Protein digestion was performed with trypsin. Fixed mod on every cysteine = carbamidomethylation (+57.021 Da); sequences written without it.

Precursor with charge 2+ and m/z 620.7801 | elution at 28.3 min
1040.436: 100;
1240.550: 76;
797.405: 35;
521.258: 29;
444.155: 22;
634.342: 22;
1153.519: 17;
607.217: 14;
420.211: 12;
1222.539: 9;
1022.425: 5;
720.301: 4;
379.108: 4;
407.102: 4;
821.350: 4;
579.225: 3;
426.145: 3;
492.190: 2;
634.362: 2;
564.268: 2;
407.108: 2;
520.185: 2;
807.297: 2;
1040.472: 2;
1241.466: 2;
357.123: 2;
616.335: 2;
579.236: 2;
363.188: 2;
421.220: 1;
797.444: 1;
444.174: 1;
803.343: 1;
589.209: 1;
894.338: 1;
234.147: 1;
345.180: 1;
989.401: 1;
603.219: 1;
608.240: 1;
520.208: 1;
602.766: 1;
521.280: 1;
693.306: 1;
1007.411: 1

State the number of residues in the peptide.
Its length is 10 residues.

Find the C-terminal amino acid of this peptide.
K, that is, lysine.

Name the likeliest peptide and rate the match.
SIY[Phospho]YITGESK (99%)

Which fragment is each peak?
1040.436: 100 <y8>;
1240.550: 76 <precursor>;
797.405: 35 <y7>;
521.258: 29 <y5>;
444.155: 22 <b3>;
634.342: 22 <y6>;
1153.519: 17 <y9>;
607.217: 14 <b4>;
420.211: 12 <y4>;
1222.539: 9 <none>;
1022.425: 5 <y8-H2O>;
720.301: 4 <b5>;
379.108: 4 <internal Y[Phospho]Y-CO>;
407.102: 4 <internal Y[Phospho]Y>;
821.350: 4 <b6>;
579.225: 3 <a4>;
426.145: 3 <b3-H2O>;
492.190: 2 <none>;
634.362: 2 <none>;
564.268: 2 <none>;
407.108: 2 <none>;
520.185: 2 <internal IY[Phospho]Y>;
807.297: 2 <none>;
1040.472: 2 <none>;
1241.466: 2 <none>;
357.123: 2 <internal IY[Phospho]>;
616.335: 2 <y6-H2O>;
579.236: 2 <none>;
363.188: 2 <y3>;
421.220: 1 <none>;
797.444: 1 <none>;
444.174: 1 <none>;
803.343: 1 <b6-H2O>;
589.209: 1 <b4-H2O>;
894.338: 1 <none>;
234.147: 1 <y2>;
345.180: 1 <y3-H2O>;
989.401: 1 <b8-H2O>;
603.219: 1 <none>;
608.240: 1 <none>;
520.208: 1 <none>;
602.766: 1 <none>;
521.280: 1 <none>;
693.306: 1 <none>;
1007.411: 1 <b8>

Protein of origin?
Heat shock protein HSP 90-beta (HSP90AB1, P08238), residues 482 to 491; number of other genes with the same peptide: 1.

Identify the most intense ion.
For m/z 1040.436, the assignment is y8: the last 8 residues (YYITGESK), charge 1+.

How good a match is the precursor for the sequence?
The expected m/z is 620.7785, making the error +2.6 ppm.

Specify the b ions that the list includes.
b3, b4, b5, b6 and b8.